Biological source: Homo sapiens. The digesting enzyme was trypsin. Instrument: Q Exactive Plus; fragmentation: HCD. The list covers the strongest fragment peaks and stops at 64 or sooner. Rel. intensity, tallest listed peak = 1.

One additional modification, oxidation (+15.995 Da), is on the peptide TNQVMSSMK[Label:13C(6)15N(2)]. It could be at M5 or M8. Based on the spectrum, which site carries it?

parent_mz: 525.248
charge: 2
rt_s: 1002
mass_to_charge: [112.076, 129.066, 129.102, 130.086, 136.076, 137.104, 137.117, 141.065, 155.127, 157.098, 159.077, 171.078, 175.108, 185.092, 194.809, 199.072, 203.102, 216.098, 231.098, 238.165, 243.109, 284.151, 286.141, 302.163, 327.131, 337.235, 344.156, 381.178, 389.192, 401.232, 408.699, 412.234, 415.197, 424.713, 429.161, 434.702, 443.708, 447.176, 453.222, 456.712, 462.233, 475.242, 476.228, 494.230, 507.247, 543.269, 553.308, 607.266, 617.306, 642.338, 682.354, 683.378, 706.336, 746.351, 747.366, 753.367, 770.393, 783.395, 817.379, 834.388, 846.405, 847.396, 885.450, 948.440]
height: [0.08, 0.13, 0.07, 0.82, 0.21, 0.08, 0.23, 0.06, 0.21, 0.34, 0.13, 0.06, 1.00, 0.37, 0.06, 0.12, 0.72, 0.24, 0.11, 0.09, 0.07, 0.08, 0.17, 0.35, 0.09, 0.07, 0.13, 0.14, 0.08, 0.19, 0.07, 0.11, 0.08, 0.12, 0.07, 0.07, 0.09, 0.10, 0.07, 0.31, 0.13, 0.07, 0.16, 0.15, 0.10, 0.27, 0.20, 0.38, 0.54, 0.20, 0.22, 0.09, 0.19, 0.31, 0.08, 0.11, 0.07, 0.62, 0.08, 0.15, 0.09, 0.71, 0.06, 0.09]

Ion(s) y2 at 302.163, y3 at 389.192 and y4 at 476.228: match for M8, no match for M5. TNQVMSSM[Oxidation]K[Label:13C(6)15N(2)], with M8 as the site.

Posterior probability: 99%
Annotation: 137.117 y1-H2O | 155.127 y1 | 199.072 b2-NH3 | 216.098 b2 | 238.165 y2-CH4SO | 284.151 y2-H2O | 302.163 y2 | 327.131 b3-NH3 | 344.156 b3 | 389.192 y3 | 408.699 y7-H2O++ | 476.228 y4 | 543.269 y5-CH4SO | 607.266 y5 | 642.338 y6-CH4SO | 706.336 y6 | 770.393 y7-CH4SO | 834.388 y7 | 948.440 y8